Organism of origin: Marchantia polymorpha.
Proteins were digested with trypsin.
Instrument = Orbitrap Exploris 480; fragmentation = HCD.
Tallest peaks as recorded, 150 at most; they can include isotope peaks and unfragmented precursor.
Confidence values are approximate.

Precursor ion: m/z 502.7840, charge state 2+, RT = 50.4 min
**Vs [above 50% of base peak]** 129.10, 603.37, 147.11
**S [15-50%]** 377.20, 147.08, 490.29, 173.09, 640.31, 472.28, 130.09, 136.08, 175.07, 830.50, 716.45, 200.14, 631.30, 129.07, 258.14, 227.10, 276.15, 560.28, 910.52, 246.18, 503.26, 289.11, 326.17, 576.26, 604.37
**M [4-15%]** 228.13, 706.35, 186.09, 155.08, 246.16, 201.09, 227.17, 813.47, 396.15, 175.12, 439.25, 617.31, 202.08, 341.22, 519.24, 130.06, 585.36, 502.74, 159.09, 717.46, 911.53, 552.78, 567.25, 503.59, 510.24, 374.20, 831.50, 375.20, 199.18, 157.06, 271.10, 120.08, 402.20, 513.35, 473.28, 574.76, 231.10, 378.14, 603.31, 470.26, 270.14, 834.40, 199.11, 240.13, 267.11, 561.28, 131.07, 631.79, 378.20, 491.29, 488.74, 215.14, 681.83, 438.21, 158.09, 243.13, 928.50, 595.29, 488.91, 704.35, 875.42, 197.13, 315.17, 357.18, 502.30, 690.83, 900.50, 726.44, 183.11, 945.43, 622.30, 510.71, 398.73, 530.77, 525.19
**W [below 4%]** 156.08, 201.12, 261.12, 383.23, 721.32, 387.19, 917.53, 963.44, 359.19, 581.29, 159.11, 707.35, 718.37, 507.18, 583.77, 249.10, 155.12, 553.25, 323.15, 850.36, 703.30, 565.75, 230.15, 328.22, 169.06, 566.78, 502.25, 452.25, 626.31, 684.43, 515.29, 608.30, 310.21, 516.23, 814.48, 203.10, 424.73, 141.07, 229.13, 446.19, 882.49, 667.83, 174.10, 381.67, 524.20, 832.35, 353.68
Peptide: SSNILLTEK
Match probability: 0.99
Modified residues: none
Mass error: -1.5 ppm
Matched intensity: 45%
Bond coverage: 8 of 8
Source protein: Protein kinase domain-containing protein (AXG93_3472s1040, A0A176WN19)
Protein positions: 677-685
Precursor neutral mass: 1003.553 Da
Order taken from the database: none
Interpreted peaks: [(147.11, "y1"), (276.15, "y2"), (377.20, "y3"), (490.29, "y4"), (603.37, "y5"), (716.45, "y6"), (830.50, "y7"), (917.53, "y8"), (175.07, "b2"), (289.11, "b3"), (402.20, "b4"), (515.29, "b5"), (129.10, "y1-H2O"), (130.09, "y1-NH3"), (258.14, "y2-H2O"), (359.19, "y3-H2O"), (472.28, "y4-H2O"), (585.36, "y5-H2O"), (813.47, "y7-NH3"), (900.50, "y8-NH3"), (157.06, "b2-H2O"), (271.10, "b3-H2O"), (147.08, "a2"), (261.12, "a3"), (374.20, "a4"), (310.21, "internal LLT-H2O"), (315.17, "internal SNI"), (328.22, "internal LLT"), (341.22, "internal NIL"), (378.20, "y3 isotope"), (473.28, "y4-H2O isotope"), (491.29, "y4 isotope"), (604.37, "y5 isotope"), (717.46, "y6 isotope"), (814.48, "y7-NH3 isotope"), (831.50, "y7 isotope")]